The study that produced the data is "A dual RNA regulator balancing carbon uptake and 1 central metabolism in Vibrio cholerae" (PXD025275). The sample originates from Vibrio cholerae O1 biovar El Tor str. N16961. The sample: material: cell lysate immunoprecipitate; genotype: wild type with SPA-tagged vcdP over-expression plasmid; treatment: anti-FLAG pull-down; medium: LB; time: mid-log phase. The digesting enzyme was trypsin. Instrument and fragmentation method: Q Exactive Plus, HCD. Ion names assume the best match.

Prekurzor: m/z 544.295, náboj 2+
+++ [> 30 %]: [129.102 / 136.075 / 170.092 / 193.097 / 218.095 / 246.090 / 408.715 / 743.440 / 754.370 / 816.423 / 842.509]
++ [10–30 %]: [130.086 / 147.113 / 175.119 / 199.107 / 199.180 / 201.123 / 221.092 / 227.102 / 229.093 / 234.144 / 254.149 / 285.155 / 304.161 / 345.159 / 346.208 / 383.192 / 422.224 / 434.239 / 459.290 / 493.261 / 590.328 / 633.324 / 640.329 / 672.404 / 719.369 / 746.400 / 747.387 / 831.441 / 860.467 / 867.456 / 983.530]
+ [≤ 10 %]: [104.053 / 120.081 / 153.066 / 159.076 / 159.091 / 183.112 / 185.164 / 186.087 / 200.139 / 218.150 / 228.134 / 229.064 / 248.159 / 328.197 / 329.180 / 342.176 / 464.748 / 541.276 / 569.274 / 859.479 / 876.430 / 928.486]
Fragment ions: 147.11 y1; 218.15 y2; 346.21 y3; 459.29 y4; 672.40 y6; 743.44 y7; 842.51 y8; 246.09 b2; 345.16 b3; 129.10 y1-H2O; 130.09 y1-NH3; 200.14 y2-H2O; 201.12 y2-NH3; 328.20 y3-H2O; 329.18 y3-NH3; 229.06 b2-NH3; 218.10 a2; 285.16 VAN internal; 104.05 imm. M
Interpretation: NMVANVLQAK (fairly confident)
Modified residues: none
Calculated mass: 1086.5856 Da
Intensity explained: 32%
Bonds covered: 7 of 9
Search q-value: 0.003
Protein's organism: Vibrio cholerae
Precursor neutral mass: 1086.575 Da